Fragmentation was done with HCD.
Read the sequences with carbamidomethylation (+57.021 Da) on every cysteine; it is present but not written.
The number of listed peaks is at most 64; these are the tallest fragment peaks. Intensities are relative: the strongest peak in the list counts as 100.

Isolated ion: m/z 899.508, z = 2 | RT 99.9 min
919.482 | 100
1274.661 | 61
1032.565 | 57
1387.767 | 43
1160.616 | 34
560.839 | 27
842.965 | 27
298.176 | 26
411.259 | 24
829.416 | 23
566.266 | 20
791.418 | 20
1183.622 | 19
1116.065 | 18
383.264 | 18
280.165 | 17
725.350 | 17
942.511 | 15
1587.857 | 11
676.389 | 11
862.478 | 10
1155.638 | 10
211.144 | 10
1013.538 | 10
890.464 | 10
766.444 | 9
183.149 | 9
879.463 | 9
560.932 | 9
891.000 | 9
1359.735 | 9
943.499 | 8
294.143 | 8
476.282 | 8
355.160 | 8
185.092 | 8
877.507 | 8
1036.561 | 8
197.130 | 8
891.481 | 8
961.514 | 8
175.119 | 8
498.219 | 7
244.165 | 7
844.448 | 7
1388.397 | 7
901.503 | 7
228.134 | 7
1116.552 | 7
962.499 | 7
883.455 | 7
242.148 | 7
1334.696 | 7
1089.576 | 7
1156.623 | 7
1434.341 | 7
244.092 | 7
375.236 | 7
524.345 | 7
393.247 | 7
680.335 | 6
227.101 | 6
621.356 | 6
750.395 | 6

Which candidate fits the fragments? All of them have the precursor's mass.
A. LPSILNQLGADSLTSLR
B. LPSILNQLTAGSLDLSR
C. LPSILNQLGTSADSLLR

Candidate A.

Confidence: 99%
Interpreted peaks:
y9	919.48
y12	1274.66
y10	1032.57
y13	1387.77
y11	1160.62
y16++	842.97
b3	298.18
b4	411.26
y7	791.42
a4	383.26
b3-H2O	280.17
y15	1587.86
y6	676.39
y8	862.48
b2	211.14
b7	766.44
a2	183.15
precursor-NH3++	891.00
y4	476.28
internal PS	185.09
y1	175.12
y8-H2O	844.45
internal LN	228.13
internal QL	242.15
internal GAD	244.09
y3	375.24
b5	524.35
b4-H2O	393.25
b6-NH3	621.36